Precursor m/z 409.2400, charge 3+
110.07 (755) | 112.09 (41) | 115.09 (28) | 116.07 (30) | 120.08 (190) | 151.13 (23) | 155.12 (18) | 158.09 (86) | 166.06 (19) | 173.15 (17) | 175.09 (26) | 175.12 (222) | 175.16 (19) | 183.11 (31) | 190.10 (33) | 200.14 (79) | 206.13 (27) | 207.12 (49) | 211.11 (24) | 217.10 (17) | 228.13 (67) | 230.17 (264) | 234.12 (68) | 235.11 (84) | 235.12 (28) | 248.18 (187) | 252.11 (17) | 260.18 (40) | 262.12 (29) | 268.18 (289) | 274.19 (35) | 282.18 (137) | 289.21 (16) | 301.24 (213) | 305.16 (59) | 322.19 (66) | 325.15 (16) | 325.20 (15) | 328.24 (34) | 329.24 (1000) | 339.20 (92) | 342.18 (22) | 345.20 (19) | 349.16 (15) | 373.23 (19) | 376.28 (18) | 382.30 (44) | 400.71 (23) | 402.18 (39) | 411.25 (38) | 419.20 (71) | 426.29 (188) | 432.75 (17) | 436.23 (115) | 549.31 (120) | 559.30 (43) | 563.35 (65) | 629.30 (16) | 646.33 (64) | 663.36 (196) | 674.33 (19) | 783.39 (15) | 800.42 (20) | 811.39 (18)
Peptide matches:
#1 [TMT6plex]-VPHNINFR	99%
Modifications: a TMT 6/10/11-plex tag on the N-terminus
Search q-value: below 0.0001
Protein's organism: Homo sapiens
Measured neutral mass: 1224.698 Da
Order taken from the database: none
Identified fragments: 110.07 = immonium H | 112.09 = immonium R-17 | 120.08 = immonium F | 158.09 = y1-17 | 175.12 = y1 | 200.14 = int(NI-28) | 207.12 = int(PH-28) | 228.13 = int(NI) | 230.17 = cleaved tag | 234.12 = int(NF-28) | 235.12 = int(PH) | 252.11 = int(HN) | 262.12 = int(NF) | 282.18 = b3(2+) | 301.24 = a1 | 305.16 = y2-17 | 322.19 = y2 | 329.24 = b1 | 339.20 = b4(2+) | 342.18 = int(NIN) | 349.16 = int(PHN) | 400.71 = y6(2+) | 419.20 = y3-17 | 426.29 = b2 | 436.23 = y3 | 549.31 = y4 | 563.35 = b3 | 646.33 = y5-17 | 663.36 = y5 | 783.39 = y6-17 | 800.42 = y6

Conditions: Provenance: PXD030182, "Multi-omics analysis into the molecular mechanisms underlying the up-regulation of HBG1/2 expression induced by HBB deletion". The sample originates from Homo sapiens. Experimental condition: strain: HUDEP2; material: cells; mixed conditions: wild type and HBB knockout. Proteolysis was carried out with trypsin. Spectra were recorded on LTQ Orbitrap using HCD fragmentation.